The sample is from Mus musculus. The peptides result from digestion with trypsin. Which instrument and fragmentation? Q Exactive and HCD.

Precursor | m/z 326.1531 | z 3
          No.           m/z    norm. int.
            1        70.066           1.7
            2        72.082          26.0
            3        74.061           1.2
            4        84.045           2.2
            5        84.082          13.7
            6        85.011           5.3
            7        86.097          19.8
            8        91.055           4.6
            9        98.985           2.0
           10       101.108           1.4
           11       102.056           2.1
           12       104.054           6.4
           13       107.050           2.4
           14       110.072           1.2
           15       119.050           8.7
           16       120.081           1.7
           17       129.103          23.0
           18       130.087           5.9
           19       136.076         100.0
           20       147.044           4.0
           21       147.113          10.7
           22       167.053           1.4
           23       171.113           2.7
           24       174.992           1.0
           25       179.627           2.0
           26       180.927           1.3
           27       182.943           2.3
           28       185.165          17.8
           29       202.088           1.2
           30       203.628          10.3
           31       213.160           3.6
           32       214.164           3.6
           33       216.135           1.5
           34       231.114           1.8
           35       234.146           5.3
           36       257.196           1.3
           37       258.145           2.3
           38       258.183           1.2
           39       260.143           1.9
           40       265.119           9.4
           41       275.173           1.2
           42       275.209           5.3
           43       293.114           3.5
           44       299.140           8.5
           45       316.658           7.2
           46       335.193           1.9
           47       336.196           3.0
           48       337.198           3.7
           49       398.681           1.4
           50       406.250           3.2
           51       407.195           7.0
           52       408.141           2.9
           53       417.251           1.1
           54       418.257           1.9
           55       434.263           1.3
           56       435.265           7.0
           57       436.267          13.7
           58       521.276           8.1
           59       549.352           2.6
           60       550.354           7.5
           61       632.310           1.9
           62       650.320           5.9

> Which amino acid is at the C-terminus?
Lysine, i.e. K.

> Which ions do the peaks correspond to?
147.113 → y1
74.061 → y1++
275.209 → y2
406.250 → y3
203.628 → y3++
521.276 → y4
650.320 → y5
407.195 → y6++
129.103 → y1-H2O
130.087 → y1-NH3
257.196 → y2-H2O
258.183 → y2-NH3
632.310 → y5-H2O
316.658 → y5-H2O++
398.681 → y6-NH3++
299.140 → a2
260.143 → internal MK
265.119 → internal YE-CO
293.114 → internal YE
408.141 → internal YED
84.045 → immonium E-H2O
84.082 → immonium K-NH3
101.108 → immonium K
102.056 → immonium E
104.054 → immonium M
136.076 → immonium Y

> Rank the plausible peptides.
#1 YYEDMKK: confident, 99%